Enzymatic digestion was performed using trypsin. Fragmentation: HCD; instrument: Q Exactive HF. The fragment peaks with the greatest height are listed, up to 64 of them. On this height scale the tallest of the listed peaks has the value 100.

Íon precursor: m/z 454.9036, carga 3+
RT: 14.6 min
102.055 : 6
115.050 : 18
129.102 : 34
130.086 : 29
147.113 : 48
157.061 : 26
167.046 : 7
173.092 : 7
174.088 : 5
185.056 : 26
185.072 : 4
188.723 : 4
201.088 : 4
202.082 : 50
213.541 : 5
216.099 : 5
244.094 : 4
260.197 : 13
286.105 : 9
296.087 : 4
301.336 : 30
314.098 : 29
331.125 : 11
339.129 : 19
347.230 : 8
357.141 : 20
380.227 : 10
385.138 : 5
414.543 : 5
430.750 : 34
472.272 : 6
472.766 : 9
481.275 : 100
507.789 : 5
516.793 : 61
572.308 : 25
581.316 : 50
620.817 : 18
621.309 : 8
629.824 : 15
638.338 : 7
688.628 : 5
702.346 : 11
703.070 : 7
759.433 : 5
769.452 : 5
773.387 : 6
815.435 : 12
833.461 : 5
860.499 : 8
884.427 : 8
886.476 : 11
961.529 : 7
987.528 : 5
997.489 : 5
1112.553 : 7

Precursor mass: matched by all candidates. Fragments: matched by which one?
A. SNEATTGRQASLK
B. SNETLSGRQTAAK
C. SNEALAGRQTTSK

It's A: SNEATTGRQASLK. The matched b and y ions number 12 for A, 6 for B and 8 for C.

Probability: 99%
Peak labels:
| m/z | ion |
|---|---|
| 147.113 | y(1) |
| 260.197 | y(2) |
| 347.230 | y(3) |
| 380.227 | y(7)^2 |
| 860.499 | y(8) |
| 430.750 | y(8)^2 |
| 481.275 | y(9)^2 |
| 516.793 | y(10)^2 |
| 581.316 | y(11)^2 |
| 638.338 | y(12)^2 |
| 202.082 | b(2) |
| 331.125 | b(3) |
| 129.102 | y(1)-H2O |
| 130.086 | y(1)-NH3 |
| 472.272 | y(9)-H2O^2 |
| 472.766 | y(9)-NH3^2 |
| 507.789 | y(10)-H2O^2 |
| 572.308 | y(11)-H2O^2 |
| 629.824 | y(12)-NH3^2 |
| 185.056 | b(2)-NH3 |
| 314.098 | b(3)-NH3 |
| 385.138 | b(4)-NH3 |
| 174.088 | a(2) |
| 173.092 | internal AT |
| 201.088 | internal EA |
| 216.099 | internal NE-CO |
| 244.094 | internal NE |
| 102.055 | imm E |